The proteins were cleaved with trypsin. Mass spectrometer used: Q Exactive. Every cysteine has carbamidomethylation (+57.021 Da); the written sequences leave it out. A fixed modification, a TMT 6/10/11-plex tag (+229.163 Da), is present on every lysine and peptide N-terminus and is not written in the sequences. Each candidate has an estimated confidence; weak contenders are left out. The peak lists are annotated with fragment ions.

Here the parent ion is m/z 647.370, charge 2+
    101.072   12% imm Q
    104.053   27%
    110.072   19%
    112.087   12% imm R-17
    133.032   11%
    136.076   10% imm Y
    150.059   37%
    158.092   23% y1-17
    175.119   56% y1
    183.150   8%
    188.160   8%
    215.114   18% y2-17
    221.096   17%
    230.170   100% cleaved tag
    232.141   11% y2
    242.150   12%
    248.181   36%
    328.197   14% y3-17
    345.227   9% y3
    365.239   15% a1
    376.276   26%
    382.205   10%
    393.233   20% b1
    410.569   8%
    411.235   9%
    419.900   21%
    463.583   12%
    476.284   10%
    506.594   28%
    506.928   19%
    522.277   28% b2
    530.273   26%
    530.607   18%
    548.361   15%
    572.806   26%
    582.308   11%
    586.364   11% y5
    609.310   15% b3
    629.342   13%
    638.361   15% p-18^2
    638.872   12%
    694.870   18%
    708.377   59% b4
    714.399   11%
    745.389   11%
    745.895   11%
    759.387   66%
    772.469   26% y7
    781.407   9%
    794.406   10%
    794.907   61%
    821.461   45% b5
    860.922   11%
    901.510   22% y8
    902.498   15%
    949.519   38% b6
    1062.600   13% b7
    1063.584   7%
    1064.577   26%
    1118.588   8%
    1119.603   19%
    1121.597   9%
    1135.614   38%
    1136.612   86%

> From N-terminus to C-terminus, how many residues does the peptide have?
It has 9 residues.

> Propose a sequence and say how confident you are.
YESVLQLGR, 99%

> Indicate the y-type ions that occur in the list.
y1, y2, y3, y5, y7 and y8.

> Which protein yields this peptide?
Arfaptin-2 (Arfip2, Q8K221), residues 140 to 148.